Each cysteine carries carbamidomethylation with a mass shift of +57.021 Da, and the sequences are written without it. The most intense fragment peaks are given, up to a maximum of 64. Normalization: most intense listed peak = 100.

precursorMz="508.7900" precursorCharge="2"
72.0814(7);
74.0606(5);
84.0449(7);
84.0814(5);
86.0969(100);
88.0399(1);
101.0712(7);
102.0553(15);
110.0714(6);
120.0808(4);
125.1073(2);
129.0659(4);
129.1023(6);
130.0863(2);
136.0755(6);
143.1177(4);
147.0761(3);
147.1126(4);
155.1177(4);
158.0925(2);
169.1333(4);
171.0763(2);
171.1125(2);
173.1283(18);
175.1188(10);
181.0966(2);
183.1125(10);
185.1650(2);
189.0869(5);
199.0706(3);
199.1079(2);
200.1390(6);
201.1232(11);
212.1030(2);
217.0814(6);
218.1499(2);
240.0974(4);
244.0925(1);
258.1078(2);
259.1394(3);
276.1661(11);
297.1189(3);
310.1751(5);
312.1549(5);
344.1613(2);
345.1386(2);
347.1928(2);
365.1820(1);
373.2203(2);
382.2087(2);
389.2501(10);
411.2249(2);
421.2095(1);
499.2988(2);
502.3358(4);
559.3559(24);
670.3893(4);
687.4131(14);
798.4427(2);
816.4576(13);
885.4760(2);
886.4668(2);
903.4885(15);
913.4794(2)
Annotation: 175.1188: y1, 276.1661: y2, 389.2501: y3, 502.3358: y4, 559.3559: y5, 687.4131: y6, 816.4576: y7, 903.4885: y8, 201.1232: b2, 158.0925: y1-NH3, 259.1394: y2-NH3, 670.3893: y6-NH3, 798.4427: y7-H2O, 885.4760: y8-H2O, 886.4668: y8-NH3, 183.1125: b2-H2O, 312.1549: b3-H2O, 173.1283: a2, 143.1177: internal-GL-CO, 171.1125: internal-GL, 189.0869: internal-SE-CO, 199.0706: internal-SE-H2O, 217.0814: internal-SE, 240.0974: internal-EQ-H2O, 258.1078: internal-EQ, 345.1386: internal-SEQ, 74.0606: imm. T, 84.0449: imm. E-H2O, 86.0969: imm. L/I, 101.0712: imm. Q, 102.0553: imm. E
Candidate peptides:
1. LSEQGLITR 0.99
Chemical formula: C43H77N13O15; Monoisotopic mass: 1015.5662 Da; Matched intensity: 76%; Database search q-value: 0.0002; Protein's organism: Escherichia coli

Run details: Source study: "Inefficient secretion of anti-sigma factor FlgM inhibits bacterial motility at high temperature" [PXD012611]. The sample was sourced from Escherichia coli. The sample: run type: fraction series; material: cells; pool: peptides of all growth temperatures (37°C and 42°C); extract: high pH reversed-phase peptide fraction. Proteins were cut into peptides with trypsin. Tandem mass spectra were obtained on Q Exactive.